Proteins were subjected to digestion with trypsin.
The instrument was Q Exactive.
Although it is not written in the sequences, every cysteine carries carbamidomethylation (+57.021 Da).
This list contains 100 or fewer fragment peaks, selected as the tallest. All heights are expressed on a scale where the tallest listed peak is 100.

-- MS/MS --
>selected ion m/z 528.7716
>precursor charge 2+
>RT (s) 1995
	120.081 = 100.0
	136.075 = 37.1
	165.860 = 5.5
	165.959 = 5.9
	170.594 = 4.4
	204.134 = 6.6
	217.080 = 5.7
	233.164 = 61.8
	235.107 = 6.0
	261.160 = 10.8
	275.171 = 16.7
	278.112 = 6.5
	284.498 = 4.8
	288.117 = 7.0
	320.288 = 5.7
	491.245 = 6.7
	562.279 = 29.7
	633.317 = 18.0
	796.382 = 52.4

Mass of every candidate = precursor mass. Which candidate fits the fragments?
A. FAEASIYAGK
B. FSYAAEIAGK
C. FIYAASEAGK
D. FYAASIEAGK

C fits best.

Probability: 0.99
Assigned peaks: 204.134 (y2) | 275.171 (y3) | 491.245 (y5) | 562.279 (y6) | 633.317 (y7) | 796.382 (y8) | 261.160 (b2) | 233.164 (a2) | 217.080 (int SE) | 235.107 (int YA) | 288.117 (int ASE) | 120.081 (imm. F) | 136.075 (imm. Y)